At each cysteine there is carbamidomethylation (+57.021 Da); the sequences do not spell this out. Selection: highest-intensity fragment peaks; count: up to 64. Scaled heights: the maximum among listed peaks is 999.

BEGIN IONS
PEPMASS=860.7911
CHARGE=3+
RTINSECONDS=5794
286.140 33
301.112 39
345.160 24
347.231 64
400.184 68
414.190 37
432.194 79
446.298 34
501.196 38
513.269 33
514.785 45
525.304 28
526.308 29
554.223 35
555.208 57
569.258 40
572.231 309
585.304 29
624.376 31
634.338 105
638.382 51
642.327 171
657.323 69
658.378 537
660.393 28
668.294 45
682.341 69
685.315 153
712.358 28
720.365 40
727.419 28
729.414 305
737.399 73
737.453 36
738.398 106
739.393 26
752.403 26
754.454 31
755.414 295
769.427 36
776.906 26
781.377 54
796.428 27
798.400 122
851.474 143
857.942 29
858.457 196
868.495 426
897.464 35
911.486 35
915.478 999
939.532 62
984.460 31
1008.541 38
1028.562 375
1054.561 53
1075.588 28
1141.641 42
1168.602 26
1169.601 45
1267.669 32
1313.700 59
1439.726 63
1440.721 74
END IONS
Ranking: unidentified
Observed mass: 2579.351 Da

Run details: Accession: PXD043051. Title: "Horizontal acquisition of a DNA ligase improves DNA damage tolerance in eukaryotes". Sample species: Adineta vaga. Sample details: material: whole animal soluble protein extract. For digestion, trypsin was used. Data were collected on timsTOF Pro.